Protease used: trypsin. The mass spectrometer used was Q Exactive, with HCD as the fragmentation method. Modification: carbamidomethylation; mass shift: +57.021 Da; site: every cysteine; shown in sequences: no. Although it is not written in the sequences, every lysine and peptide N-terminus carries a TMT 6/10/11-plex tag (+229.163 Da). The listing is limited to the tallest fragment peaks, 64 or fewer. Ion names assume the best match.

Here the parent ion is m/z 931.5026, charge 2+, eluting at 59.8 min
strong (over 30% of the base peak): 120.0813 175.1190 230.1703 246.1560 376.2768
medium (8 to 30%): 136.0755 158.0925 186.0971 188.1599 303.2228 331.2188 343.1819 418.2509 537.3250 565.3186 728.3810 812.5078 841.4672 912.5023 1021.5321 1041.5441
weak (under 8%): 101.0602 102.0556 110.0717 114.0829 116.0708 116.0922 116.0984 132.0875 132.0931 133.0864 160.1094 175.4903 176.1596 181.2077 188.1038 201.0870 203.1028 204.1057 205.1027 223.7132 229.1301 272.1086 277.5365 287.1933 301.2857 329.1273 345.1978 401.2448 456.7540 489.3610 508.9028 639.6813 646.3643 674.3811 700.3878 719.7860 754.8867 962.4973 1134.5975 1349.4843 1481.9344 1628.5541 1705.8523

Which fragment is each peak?
  175.1190 y1+
  246.1560 y2+
  674.3811 y6+
  1021.5321 y9+
  331.2188 b1+
  418.2509 b2+
  565.3186 b3+
  728.3810 b4+
  841.4672 b5+
  912.5023 b6+
  1041.5441 b7+
  158.0925 y1-NH3+
  229.1301 y2-NH3+
  303.2228 a1+
  537.3250 a3+
  700.3878 a4+
  201.0870 int. AE
  102.0556 imm. E
  120.0813 imm. F
  136.0755 imm. Y
  230.1703 intact tag

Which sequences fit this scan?
TSFYLAEFLVSEAR - 99%